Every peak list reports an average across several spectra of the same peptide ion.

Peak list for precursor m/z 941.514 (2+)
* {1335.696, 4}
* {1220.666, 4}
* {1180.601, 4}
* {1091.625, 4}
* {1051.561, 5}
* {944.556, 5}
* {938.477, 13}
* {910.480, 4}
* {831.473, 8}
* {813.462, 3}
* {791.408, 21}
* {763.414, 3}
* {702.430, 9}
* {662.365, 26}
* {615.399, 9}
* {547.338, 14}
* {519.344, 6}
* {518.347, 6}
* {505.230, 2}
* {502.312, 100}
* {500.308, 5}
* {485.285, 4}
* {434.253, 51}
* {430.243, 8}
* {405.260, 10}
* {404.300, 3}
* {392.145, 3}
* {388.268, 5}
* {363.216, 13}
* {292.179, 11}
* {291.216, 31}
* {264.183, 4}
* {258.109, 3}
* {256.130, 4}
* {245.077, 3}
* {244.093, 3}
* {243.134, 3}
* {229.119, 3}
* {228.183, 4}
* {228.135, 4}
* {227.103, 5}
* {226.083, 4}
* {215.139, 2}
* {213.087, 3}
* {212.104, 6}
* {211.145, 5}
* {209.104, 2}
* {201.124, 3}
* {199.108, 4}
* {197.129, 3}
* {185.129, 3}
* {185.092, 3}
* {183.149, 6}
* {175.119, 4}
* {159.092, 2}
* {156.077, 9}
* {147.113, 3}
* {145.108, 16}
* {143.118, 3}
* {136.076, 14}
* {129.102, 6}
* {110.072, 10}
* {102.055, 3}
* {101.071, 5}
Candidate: [iTRAQ4plex]-FAAIDEFIESLPNK[iTRAQ4plex] (confidence 0.99)
Mods: an iTRAQ 4-plex tag on the N-terminus and an iTRAQ 4-plex tag on K14
Calculated monoisotopic mass: 1881.0127 Da
Share of listed intensity explained: 77%
Protein's organism: Plasmodium falciparum
Ions assigned:
502.312: y3
434.253: b3
291.216: y1
662.365: b5
791.408: b6
145.108: intact tag
547.338: b4
363.216: b2
938.477: b7
292.179: b1
405.260: y2
615.399: y4
702.430: y5
831.473: y6
212.104: int PN
519.344: a4
183.149: int LP-CO
1051.561: b8
944.556: y7
211.145: int LP
485.285: y3-NH3
264.183: a1
1335.696: y10
910.480: a7
1220.666: y9
1180.601: b9
1091.625: y8
392.145: int DEF
243.134: int IE
763.414: a6
245.077: int DE
201.124: int SL
185.129: int AI
102.055: imm(E)
813.462: y6-H2O
229.119: int ID
505.230: int IDEF
215.139: int IE-CO

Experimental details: The sample is from Plasmodium falciparum. MS2 fragmentation method: HCD.